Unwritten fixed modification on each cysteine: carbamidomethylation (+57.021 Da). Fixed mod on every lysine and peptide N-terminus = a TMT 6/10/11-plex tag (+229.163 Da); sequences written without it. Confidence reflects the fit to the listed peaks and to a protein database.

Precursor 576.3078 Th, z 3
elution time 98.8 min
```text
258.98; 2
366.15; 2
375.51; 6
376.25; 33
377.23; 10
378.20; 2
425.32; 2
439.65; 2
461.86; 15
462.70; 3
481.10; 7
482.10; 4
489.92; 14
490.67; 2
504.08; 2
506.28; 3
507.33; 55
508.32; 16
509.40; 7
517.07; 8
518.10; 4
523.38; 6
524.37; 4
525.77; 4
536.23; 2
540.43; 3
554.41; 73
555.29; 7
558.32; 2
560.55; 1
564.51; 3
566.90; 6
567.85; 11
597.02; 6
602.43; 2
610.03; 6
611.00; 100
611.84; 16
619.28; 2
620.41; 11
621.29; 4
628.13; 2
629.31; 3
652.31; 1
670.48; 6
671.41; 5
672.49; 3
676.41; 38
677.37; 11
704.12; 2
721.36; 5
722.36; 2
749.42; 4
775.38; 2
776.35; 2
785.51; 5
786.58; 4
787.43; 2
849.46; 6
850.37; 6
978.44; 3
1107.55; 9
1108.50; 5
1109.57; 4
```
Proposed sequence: YQEAQEEIMK - 99%
Modifications: only the fixed ones; Elemental formula: C70[13C]8H125N15[15N]2O24S; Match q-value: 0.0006; Protein: Ankycorbin (RAI14, Q9P0K7); Order not fixed by the main ion series: Y1-A4
Annotated peaks: 376.25 y1 | 377.23 y1 isotope | 425.32 b5++ | 489.92 b6++ | 507.33 y2 | 508.32 y2 isotope | 554.41 b7++ | 611.00 b8++ | 620.41 y3 | 621.29 y3 isotope | 676.41 b9++ | 721.36 b4 | 722.36 b4 isotope | 749.42 y4 | 849.46 b5 | 978.44 b6 | 1107.55 b7 | 1108.50 b7 isotope

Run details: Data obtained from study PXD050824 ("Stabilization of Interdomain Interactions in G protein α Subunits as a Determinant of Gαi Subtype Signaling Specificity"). Sample origin: Homo sapiens. enzyme=trypsin. Fragmentation was carried out by CID, with Orbitrap Fusion as the instrument. Fragment masses are of low resolution, good to about 0.5 m/z.